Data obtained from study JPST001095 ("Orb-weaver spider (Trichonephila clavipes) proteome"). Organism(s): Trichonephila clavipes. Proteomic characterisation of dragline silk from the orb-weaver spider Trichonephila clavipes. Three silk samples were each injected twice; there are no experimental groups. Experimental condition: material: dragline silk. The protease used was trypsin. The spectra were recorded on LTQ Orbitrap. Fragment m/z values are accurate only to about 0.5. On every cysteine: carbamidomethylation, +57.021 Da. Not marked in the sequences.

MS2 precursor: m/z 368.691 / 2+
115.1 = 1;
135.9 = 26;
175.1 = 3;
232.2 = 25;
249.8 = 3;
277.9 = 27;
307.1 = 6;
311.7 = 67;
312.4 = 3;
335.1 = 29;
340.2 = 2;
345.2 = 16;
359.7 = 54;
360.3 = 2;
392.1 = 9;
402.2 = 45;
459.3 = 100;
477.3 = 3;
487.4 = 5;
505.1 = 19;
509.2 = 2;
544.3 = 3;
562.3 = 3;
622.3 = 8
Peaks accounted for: y1 +R (175.1), y2 +G (232.2), y3 +L (345.2), y4 +G (402.2), y5 +G (459.3), y6 +Y (622.3), y6++ (311.7), b2 +GG (115.1), b3 +Y (277.9), b4 +G (335.1), b5 +G (392.1), b6 +L (505.1), b7 +G (562.3), b6-H2O (487.4), b7-H2O (544.3), a4 (307.1), prec-H2O++ (359.7), imm. Y (135.9)
Interpretation: GGYGGLGR
Reliability: about even
Lower-ranked matches: GGYGGIGR (about even)